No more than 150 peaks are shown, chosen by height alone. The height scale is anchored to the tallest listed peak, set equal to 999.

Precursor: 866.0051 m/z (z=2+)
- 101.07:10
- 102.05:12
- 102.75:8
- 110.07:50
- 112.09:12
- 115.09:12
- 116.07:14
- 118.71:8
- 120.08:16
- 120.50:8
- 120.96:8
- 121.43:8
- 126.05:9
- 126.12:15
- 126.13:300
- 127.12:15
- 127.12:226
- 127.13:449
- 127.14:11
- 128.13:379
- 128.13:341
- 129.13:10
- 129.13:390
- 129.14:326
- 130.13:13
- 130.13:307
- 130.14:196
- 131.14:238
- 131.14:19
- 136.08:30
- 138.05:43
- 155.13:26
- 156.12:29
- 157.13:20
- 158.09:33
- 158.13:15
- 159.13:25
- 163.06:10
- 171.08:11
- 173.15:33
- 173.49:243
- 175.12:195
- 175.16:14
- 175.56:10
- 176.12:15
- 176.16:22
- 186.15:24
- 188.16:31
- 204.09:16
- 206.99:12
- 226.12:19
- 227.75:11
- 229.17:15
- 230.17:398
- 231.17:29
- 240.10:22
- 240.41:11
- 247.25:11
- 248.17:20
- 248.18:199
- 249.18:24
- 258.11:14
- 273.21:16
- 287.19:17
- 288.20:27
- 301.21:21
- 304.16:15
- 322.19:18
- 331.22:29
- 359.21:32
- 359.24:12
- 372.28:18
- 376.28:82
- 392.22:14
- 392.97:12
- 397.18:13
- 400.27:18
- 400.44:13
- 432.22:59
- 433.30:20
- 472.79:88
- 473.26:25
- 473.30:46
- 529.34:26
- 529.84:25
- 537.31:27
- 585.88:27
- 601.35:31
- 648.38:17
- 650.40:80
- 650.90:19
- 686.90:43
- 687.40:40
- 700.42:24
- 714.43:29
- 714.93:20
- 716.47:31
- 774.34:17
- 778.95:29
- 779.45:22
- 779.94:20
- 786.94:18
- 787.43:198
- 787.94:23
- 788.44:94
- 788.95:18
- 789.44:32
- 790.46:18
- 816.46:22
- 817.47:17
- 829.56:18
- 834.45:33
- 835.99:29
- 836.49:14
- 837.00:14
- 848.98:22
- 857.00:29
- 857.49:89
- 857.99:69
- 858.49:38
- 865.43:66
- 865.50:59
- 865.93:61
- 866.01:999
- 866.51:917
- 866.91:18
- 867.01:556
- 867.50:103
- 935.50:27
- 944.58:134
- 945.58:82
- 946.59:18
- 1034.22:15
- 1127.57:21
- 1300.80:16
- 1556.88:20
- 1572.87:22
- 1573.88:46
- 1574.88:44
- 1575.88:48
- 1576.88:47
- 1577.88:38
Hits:
1. [TMT6plex]-EK[TMT6plex]LDILEQER (99%)
Modifications: a TMT 6/10/11-plex tag on the N-terminus and a TMT 6/10/11-plex tag on K2 | Formula: C70[13C]8H133N17[15N]2O24 | Mass error: -1.4 ppm | Intensity explained: 75% | Bond coverage: 9 of 9
Peaks accounted for:
101.07 → immonium Q
102.05 → immonium E
112.09 → immonium R-NH3
126.12 → tag reporter
126.13 → tag reporter
127.12 → tag reporter
127.12 → tag reporter
127.13 → tag reporter
127.14 → tag reporter
128.13 → tag reporter
128.13 → tag reporter
129.13 → tag reporter
129.13 → tag reporter
129.14 → tag reporter
130.13 → tag reporter
130.13 → tag reporter
130.14 → tag reporter
131.14 → tag reporter
131.14 → tag reporter
158.09 → y1-NH3
175.12 → y1
176.12 → y1 iso1
230.17 → tag ion
231.17 → tag ion iso1
304.16 → y2
331.22 → a1
359.21 → b1
432.22 → y3
529.34 → b5++
529.84 → b5++ iso1
585.88 → b6++
650.40 → b7++
650.90 → b7++ iso1
686.90 → y9++
687.40 → y9++ iso1
714.43 → b8++
714.93 → b8++ iso1
716.47 → b2
778.95 → b9++
779.45 → b9++ iso1
787.43 → y6
788.44 → y6 iso1
789.44 → y6 iso2
829.56 → b3
857.00 → precursor-H2O++
857.49 → precursor-NH3++
857.99 → precursor-NH3++ iso1
858.49 → precursor-NH3++ iso2
866.01 → precursor++
866.51 → precursor++ iso1
867.01 → precursor++ iso2
944.58 → b4
945.58 → b4 iso1
946.59 → b4 iso2
1556.88 → b9

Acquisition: The sample under study is from Sus scrofa domesticus. Digest: trypsin. The mass spectrometer used was Orbitrap Fusion, with HCD as the fragmentation method.